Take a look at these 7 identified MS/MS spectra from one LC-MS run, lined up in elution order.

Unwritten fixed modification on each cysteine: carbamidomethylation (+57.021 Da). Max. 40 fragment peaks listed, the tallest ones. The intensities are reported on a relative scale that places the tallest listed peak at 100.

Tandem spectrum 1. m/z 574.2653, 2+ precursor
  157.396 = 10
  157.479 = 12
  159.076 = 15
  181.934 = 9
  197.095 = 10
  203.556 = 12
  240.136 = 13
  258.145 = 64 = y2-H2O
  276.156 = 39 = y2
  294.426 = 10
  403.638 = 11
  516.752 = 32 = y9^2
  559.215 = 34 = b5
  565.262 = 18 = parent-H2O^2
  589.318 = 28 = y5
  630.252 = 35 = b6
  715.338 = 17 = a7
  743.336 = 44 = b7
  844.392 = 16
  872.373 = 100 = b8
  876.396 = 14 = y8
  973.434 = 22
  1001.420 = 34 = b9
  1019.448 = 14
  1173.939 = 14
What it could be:
1. DRDGDALEEK - 0.99
Residues whose order the peaks leave open: D3-D5

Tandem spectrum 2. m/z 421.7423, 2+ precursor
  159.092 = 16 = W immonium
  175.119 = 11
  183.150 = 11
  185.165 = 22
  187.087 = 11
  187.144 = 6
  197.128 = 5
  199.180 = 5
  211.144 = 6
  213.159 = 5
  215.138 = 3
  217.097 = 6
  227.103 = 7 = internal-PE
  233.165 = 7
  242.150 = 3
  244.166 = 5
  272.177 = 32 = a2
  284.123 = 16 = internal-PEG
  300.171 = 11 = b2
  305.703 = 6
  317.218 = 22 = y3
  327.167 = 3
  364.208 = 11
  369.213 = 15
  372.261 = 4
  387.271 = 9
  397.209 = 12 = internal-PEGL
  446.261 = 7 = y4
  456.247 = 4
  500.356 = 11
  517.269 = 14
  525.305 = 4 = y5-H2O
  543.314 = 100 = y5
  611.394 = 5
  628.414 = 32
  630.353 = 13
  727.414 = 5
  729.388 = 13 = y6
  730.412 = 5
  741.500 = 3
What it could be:
1. IWPEGLK - 0.95
Residues whose order the peaks leave open: G5-K7

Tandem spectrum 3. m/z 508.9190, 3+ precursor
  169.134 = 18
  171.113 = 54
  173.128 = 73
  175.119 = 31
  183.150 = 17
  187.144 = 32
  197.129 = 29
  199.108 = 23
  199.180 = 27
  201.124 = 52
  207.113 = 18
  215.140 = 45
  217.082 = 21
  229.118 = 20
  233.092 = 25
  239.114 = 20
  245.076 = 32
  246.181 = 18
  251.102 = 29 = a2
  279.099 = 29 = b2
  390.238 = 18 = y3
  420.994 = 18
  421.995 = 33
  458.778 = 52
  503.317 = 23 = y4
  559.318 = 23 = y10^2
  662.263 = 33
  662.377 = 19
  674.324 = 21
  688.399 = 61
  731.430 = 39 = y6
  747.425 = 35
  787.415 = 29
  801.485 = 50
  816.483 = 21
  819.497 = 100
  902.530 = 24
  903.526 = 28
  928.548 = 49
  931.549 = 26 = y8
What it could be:
1. YDEDASLDILKDK - 0.90
Residues whose order the peaks leave open: Y1-D2, D4-A5, S6-L7, D8-I9, K11-K13

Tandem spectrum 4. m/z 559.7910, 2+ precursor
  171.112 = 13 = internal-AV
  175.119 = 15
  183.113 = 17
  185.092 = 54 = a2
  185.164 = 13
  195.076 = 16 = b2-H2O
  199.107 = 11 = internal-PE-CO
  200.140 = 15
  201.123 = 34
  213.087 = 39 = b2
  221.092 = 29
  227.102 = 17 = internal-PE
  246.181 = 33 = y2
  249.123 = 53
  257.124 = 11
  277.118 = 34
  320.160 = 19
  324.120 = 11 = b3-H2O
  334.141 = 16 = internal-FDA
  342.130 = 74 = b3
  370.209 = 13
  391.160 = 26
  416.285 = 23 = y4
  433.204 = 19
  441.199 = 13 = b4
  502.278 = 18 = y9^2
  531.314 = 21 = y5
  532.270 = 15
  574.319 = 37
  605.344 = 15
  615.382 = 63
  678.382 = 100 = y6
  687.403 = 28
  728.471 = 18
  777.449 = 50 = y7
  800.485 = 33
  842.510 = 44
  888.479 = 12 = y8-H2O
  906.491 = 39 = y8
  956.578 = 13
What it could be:
1. DPEVFDAVVK - 0.99
Residues whose order the peaks leave open: A7-V8, V9-K10

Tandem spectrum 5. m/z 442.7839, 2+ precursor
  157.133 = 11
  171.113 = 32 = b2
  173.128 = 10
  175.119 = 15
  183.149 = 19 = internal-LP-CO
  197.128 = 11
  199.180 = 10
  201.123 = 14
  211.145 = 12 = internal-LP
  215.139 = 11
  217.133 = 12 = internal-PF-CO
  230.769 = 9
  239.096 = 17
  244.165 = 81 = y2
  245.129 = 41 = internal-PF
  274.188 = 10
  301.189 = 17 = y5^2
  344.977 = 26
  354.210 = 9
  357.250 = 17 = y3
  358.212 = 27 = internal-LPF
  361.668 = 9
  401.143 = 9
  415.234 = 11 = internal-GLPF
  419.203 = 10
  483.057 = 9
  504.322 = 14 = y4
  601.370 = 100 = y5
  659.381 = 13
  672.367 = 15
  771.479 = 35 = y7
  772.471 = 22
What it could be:
1. IGLPFLPK - 0.99
Residues whose order the peaks leave open: P7-K8

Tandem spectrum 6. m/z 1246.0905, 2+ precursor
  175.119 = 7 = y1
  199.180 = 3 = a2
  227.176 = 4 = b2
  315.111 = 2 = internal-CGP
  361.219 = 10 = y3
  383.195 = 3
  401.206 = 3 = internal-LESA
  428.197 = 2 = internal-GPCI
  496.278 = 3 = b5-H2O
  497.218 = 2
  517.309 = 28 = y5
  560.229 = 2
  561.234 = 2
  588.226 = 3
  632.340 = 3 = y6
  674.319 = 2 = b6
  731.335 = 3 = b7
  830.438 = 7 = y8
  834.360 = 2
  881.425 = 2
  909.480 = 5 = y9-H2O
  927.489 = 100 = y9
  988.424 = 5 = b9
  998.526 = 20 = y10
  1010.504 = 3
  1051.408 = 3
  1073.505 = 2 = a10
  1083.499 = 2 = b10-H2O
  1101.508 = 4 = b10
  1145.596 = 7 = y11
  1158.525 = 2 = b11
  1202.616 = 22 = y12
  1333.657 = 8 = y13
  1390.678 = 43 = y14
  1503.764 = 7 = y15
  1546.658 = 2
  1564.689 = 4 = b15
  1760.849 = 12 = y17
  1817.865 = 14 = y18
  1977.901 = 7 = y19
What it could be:
1. ILESACGPCIGMGFAPPTN(+0.98)GVSVR - 0.99
Residues whose order the peaks leave open: E3-A5, P8-C9, P17-T18, G20-V21, S22-V23

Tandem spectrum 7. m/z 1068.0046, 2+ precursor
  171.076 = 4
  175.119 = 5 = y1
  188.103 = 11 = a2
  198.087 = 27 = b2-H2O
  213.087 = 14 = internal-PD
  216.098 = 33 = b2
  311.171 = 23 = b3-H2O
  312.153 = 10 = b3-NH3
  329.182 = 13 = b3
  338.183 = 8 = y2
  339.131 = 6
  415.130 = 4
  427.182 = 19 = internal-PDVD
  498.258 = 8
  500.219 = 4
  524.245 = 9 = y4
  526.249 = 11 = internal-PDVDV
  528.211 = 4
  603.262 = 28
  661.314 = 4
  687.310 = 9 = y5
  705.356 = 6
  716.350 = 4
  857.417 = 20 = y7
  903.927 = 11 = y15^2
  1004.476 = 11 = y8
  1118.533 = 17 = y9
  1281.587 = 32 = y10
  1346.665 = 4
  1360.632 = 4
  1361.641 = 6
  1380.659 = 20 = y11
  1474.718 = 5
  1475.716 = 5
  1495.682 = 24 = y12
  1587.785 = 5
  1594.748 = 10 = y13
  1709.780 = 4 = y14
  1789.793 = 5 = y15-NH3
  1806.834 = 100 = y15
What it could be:
1. NTIPDVDVYNFGLYGEYR - 0.99
Residues whose order the peaks leave open: N1-T2, G12-L13, G15-E16

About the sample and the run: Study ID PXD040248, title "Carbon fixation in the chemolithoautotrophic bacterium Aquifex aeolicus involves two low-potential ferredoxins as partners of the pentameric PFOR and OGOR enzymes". Sample: Aquifex aeolicus. The sample: strain: VF5; material: cells; medium: SME mineral medium with thiosulfate under H2/CO2; time: late exponential phase; extract: total protein extract (5% SDS), S-Trap digestion. The protein sample was treated with trypsin for digestion. For these measurements the instrument was Q Exactive and fragmentation was done by HCD.